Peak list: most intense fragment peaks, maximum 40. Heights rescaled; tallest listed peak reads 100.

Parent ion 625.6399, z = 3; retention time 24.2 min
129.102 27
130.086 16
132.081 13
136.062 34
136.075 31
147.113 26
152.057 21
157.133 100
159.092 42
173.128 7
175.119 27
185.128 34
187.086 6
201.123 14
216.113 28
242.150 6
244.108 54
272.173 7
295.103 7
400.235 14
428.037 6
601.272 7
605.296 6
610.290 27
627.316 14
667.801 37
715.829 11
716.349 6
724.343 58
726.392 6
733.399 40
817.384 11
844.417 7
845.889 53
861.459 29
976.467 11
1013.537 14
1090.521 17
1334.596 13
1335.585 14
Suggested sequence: ALGWLDENDQPREGFK 0.99
Mods: none | Chemical formula: C83H123N23O27 | Precursor error: +1.1 ppm | Matched intensity: 70% | Bonds covered: 9 of 15 | Protein match: Probable oxidoreductase (CCNA_00403, A0A0H3C6R5) | Residues: 239-254 | Species: Caulobacter vibrioides | Residues whose order the peaks leave open: A1-L2, N8-D9, P11-F15
Fragment ions:
y1 147.113
y6 733.399
y7 861.459
y9 1090.521
y10^2 610.290
y11 1334.596
y11^2 667.801
y12^2 724.343
y13^2 817.384
y14^2 845.889
b2 185.128
b3 242.150
y1-18 129.102
y1-17 130.086
y12-17^2 715.829
a2 157.133
int(GW-28) 216.113
int(GW) 244.108
immonium W 159.092

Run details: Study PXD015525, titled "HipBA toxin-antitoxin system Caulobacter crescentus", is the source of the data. Sample from Caulobacter vibrioides NA1000. The sample: strain: NA1000; material: cells; genotype: wild type; time: exponential phase; medium: PYE; extract: SCX fraction, IMAC phosphopeptide enrichment. Enzymatic digestion was performed using trypsin. How were the spectra acquired? On Q Exactive, using HCD.